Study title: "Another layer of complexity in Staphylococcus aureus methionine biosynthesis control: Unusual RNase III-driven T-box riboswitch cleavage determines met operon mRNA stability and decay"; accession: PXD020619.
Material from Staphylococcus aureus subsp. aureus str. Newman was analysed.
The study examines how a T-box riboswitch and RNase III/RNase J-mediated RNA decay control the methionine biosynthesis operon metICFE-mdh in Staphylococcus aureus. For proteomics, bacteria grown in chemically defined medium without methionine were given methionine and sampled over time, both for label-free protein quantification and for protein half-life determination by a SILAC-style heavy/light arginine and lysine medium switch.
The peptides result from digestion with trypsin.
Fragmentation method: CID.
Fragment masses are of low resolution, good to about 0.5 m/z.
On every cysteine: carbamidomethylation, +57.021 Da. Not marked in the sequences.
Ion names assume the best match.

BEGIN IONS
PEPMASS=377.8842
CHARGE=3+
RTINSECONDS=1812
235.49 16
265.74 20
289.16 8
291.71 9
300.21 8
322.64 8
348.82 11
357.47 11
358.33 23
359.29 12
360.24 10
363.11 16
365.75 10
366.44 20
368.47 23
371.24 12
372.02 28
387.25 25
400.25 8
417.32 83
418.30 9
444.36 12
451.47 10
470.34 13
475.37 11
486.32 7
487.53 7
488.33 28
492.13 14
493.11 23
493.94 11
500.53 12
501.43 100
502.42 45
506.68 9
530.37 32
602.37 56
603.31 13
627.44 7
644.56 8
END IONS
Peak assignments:
- b5^2 or y5^2, 322.64
- b6^2 or y6^2, 387.25
- y4 or b4, 488.33
Leading candidate: TKEEREVLK (0.75) or other (0.25)
Precursor neutral mass: 1130.631 Da